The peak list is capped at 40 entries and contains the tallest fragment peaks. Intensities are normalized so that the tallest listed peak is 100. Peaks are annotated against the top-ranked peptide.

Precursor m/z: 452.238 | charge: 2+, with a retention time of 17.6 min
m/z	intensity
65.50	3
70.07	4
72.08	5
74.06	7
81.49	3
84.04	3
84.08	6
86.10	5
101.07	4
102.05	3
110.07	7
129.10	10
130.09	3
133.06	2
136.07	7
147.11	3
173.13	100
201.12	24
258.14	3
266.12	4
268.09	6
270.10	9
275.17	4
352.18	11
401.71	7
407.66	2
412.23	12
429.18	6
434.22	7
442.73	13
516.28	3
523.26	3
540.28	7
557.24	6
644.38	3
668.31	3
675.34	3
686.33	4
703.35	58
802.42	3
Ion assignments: {"147.11": "y(1) +K", "275.17": "y(2) +Q", "412.23": "y(3) +H", "540.28": "y(4) +Q", "703.35": "y(5) +Y", "352.18": "y(5)(2+)", "802.42": "y(6) +V", "401.71": "y(6)(2+)", "201.12": "b(2) +TV", "129.10": "y(1)-H2O", "130.09": "y(1)-NH3", "258.14": "y(2)-NH3", "523.26": "y(4)-NH3", "686.33": "y(5)-NH3", "74.06": "a(1)", "173.13": "a(2)", "266.12": "int(QH)", "429.18": "int(YQH)", "557.24": "int(YQHQ)", "72.08": "immonium V", "84.04": "immonium Q-NH3", "84.08": "immonium K-NH3", "101.07": "immonium Q", "110.07": "immonium H", "136.07": "immonium Y"}
Best candidate: TVYQHQK
Estimated confidence: 99%
Lower-ranked matches: n/a
Modifications: none; Elemental formula: C40H62N12O12; Calculated mass: 902.4610 Da; Cleavages seen: 6 of 6; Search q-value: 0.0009; Protein match: Alpha-S2-casein (CSN1S2, P02663); Protein positions: 197-203; Residues whose order the peaks leave open: none

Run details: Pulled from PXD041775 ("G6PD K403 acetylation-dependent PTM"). Sample species: Homo sapiens. The sample was digested using trypsin. MS/MS on Q Exactive, fragmentation by HCD.